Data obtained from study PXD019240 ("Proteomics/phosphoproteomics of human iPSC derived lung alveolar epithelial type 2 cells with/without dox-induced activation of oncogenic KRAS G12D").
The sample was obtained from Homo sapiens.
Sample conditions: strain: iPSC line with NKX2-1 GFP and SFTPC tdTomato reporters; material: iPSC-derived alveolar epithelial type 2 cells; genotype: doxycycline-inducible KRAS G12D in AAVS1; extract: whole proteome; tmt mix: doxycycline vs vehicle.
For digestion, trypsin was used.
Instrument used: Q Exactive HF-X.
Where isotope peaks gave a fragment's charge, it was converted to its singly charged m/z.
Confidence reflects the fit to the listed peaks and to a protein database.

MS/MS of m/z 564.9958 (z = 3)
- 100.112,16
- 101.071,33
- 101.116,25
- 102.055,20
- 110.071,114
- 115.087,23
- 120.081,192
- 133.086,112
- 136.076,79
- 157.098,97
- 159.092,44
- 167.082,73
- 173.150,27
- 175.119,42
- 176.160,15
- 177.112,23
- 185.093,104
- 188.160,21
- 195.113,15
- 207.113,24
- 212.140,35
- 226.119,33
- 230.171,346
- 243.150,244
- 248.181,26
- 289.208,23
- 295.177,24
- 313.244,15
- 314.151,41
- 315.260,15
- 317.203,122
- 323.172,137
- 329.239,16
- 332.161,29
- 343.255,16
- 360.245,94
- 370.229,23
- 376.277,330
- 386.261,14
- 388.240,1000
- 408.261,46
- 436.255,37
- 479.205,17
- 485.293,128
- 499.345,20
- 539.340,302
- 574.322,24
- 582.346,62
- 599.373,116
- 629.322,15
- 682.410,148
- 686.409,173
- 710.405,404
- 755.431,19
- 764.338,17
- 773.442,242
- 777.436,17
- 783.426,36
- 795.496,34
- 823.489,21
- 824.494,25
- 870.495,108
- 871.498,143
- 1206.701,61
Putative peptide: [+229.1629]-SAPPQLPSFYK[+229.1629] (99%)
Mods: a TMT 6/10/11-plex tag on the N-terminus and a TMT 6/10/11-plex tag on K11 | Chemical formula: C75[13C]8H127N15[15N]2O20 | Precursor mass error: +0.2 ppm | Explained intensity: 75% | Backbone bonds with an ion: 10 of 10 | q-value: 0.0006 | Source protein: ATP-dependent RNA helicase DDX42 (DDX42, Q86XP3)
Peak assignments:
immonium Q	101.07
immonium F	120.08
immonium Y	136.08
int PS-CO	157.10
int PS-H2O	167.08
int PS	185.09
int PP	195.11
int PQ	226.12
whole tag	230.17
a1	289.21
int PSF-H2O	314.15
b1	317.20
int PPQ	323.17
int PSF	332.16
a2	360.25
b2-H2O	370.23
y1	376.28
b2	388.24
int PPQL	436.26
b3	485.29
y2	539.34
b4	582.35
a5	682.41
y3	686.41
b5	710.41
y4-H2O	755.43
y4	773.44
a6	795.50
b6	823.49
y5	870.50